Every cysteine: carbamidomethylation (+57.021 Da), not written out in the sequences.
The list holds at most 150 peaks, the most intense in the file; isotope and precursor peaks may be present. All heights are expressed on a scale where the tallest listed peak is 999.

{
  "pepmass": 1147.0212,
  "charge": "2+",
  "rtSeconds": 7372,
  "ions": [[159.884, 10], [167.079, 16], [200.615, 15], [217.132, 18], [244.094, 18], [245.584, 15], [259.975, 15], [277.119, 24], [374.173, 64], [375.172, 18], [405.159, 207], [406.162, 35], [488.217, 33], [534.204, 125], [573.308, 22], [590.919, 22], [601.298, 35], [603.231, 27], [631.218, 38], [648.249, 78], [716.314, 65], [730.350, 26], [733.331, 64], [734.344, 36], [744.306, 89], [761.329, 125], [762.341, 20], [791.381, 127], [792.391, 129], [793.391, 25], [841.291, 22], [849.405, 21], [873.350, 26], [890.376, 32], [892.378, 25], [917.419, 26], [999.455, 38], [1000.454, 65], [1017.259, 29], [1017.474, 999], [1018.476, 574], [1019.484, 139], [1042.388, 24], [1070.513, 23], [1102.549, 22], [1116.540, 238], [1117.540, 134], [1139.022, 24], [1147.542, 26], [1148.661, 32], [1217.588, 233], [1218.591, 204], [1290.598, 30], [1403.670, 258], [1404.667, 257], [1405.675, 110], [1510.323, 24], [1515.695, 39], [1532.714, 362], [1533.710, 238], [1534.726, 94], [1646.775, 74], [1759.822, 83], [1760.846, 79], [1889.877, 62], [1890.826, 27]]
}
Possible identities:
  CPFENIEWTVPEGGGGPQYR 0.99
PTMs: only the fixed ones; Formula: C102H145N27O32S; Mass error: +0.4 ppm; Matched intensity: 86%; Bonds covered: 9 of 19; Neutral mass: 2292.028 Da; Order taken from the database: C1-F3, P11-E12, G13-R20
Marked peaks:
y10	1017.47
y10 M+1	1018.48
y14	1532.71
y13	1403.67
y13 M+1	1404.67
y11	1116.54
y14 M+1	1533.71
y12	1217.59
b3	405.16
y12 M+1	1218.59
y10 M+2	1019.48
y11 M+1	1117.54
y8 M+1	792.39
y8	791.38
b6	761.33
b4	534.20
y13 M+2	1405.68
y14 M+2	1534.73
b6-NH3	744.31
y16	1759.82
b5	648.25
y10-NH3	1000.45
internal PFE	374.17
a6	733.33
y14-NH3	1515.70
y10-H2O	999.46
b5-NH3	631.22
internal PFENI	601.30
b3 M+1	406.16
internal PFEN	488.22
b7	890.38
b7-NH3	873.35
y8 M+2	793.39
internal FE	277.12
internal EN	244.09

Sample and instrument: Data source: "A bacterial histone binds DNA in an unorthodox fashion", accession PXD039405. The sample: organism: Bdellovibrio bacteriovorus; material: cells; extract: whole cell extract; method: Q Exactive, HCD, 120 min gradient. The proteins had been digested by trypsin. The peptide ions were fragmented by HCD.